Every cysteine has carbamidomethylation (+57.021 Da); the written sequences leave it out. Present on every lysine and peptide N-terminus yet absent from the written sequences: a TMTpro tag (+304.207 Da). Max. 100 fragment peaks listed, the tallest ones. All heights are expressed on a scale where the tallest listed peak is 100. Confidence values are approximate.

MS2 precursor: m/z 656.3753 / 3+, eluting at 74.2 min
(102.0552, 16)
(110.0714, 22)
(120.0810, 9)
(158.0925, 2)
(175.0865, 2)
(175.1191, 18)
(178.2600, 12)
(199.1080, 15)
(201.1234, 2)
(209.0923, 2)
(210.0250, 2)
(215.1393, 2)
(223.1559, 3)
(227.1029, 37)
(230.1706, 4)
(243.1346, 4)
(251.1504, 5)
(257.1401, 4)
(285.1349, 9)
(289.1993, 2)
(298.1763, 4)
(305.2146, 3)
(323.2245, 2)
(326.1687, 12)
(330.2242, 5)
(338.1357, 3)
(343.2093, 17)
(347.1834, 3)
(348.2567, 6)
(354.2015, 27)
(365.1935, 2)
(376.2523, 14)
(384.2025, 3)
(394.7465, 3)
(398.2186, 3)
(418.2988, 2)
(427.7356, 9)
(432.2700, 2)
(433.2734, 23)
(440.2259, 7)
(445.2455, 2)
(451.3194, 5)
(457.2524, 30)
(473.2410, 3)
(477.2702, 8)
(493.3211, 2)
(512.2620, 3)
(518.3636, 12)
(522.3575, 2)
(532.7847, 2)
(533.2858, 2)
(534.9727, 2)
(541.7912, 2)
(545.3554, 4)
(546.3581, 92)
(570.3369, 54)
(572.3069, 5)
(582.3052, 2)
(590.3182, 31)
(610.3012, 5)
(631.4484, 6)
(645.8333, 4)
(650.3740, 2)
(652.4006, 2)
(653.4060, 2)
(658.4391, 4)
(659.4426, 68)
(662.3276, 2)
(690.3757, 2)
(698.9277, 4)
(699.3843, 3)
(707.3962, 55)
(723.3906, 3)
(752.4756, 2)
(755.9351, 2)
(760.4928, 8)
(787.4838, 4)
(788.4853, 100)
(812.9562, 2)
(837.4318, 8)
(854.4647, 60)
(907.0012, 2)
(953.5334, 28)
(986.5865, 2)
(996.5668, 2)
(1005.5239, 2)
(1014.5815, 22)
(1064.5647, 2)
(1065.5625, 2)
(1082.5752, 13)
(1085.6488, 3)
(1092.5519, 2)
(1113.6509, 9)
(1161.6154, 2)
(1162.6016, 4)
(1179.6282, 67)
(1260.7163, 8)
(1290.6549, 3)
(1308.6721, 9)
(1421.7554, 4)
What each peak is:
ion	m/z
y1	175.1191
y3	343.2093
y4	457.2524
y5	570.3369
y6	707.3962
y6++	354.2015
y7	854.4647
y7++	427.7356
y8	953.5334
y8++	477.2702
y9	1082.5752
y9++	541.7912
y10	1179.6282
y10++	590.3182
y11	1308.6721
y12	1421.7554
b1	376.2523
b2	433.2734
b3	546.3581
b4	659.4426
b5	788.4853
b7	1014.5815
b8	1113.6509
b9	1260.7163
b11++	755.9351
b12++	812.9562
y1-NH3	158.0925
y4-NH3	440.2259
y6-NH3	690.3757
y7-NH3	837.4318
y9-H2O	1064.5647
y9-H2O++	532.7847
y10-H2O	1161.6154
y10-NH3	1162.6016
y11-H2O	1290.6549
y11-H2O++	645.8333
b7-H2O	996.5668
a1	348.2567
a3	518.3636
a4	631.4484
a5	760.4928
a7	986.5865
a8	1085.6488
p-H2O+++	650.3740
internal EP-CO	199.1080
internal EP-H2O	209.0923
internal LE-CO	215.1393
internal HL-CO	223.1559
internal EP	227.1029
internal LE	243.1346
internal HL	251.1504
internal FH-CO	257.1401
internal FH	285.1349
internal HLN	365.1935
internal VFH	384.2025
internal FHL	398.2186
internal PEVF	473.2410
internal FHLN	512.2620
internal PEVFH	610.3012
immonium E	102.0552
immonium H	110.0714
immonium F	120.0810
intact tag	305.2146
y9-H2O++ iso1	533.2858
y9-H2O iso1	1065.5625
Best hit: AGLLEPEVFHLNPAR (almost certain)
Modifications: only the fixed ones
Molecular formula: C84[13C]7H144N22[15N]2O24
Calculated monoisotopic mass: 1966.0961 Da
Error: +4.1 ppm
Cleavages seen: 13 of 14
Protein: Carnitine O-palmitoyltransferase 2, mitochondrial (Cpt2, P52825)
Protein's organism: Mus musculus
Measured neutral mass: 1966.104 Da
Order not fixed by the main ion series: P13-A14

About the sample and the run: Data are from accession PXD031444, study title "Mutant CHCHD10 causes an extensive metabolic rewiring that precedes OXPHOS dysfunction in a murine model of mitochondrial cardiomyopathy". This sample is of Mus musculus origin. Sample conditions: material: heart. The proteins had been digested by trypsin. Instrument: Orbitrap Fusion Lumos, HCD.